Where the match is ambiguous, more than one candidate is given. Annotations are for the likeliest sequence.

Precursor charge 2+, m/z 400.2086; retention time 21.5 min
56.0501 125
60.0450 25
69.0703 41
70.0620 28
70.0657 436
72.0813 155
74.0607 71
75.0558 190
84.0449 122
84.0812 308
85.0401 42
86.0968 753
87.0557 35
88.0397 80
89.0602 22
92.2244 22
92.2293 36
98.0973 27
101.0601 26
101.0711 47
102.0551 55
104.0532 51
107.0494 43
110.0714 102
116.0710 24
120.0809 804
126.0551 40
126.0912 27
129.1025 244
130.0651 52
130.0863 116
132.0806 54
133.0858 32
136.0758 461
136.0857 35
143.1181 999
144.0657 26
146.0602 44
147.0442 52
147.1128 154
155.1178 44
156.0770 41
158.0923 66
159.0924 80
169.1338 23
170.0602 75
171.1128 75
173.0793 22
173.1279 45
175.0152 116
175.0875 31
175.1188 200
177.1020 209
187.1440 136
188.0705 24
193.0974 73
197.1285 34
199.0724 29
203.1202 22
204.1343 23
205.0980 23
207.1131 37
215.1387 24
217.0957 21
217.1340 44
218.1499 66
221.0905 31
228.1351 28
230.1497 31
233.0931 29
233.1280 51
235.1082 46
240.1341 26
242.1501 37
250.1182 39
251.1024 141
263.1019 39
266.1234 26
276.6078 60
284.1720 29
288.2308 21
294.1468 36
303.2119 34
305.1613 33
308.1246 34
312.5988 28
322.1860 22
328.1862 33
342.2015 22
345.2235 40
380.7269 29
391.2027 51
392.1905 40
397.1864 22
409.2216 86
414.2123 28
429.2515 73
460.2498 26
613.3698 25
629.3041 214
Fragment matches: none
Candidate peptides: no peptide assigned
Measured neutral mass: 798.403 Da

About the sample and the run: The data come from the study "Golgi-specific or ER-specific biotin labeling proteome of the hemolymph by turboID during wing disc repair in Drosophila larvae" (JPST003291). Sample source (organism): Drosophila melanogaster. Larval hemolymph was collected; biotinylated proteins were captured on NeutrAvidin beads, trypsin-digested and desalted on SDB tips. Peptides ran on EASY-nLC 1200 with a C18 nano column and Q Exactive in data-dependent mode, with label-free quantification. Recorded for this sample: material: larval hemolymph; genotype: fat body Mgat2-V5-TurboID (Golgi-targeted); treatment: wing disc ablation. Enzyme: trypsin. Instrument: Q Exactive; fragmentation: HCD.